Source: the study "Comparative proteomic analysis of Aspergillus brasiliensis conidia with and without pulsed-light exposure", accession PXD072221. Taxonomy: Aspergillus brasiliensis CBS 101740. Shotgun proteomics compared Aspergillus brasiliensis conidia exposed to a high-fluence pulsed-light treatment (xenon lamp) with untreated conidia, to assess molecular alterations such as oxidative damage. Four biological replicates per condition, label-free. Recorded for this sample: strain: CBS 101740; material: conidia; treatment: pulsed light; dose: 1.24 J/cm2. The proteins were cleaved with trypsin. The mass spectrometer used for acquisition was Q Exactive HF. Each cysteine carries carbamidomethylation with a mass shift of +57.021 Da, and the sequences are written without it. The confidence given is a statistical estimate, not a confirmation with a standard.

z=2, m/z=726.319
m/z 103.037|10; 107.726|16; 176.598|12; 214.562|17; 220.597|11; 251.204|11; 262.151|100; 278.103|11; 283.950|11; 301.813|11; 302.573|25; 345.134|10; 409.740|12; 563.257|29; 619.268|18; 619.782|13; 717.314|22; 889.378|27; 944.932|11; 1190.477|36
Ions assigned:
262.151 → y2
1190.477 → b9
563.257 → y4
889.378 → b7
717.314 → parent-H2O^2+
619.268 → y9^2+
Peptide: VDRDCKDWDSR (90%)
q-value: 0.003
Order not shown by the fragments: V1-D2, R3-D7, W8-D9, S10-R11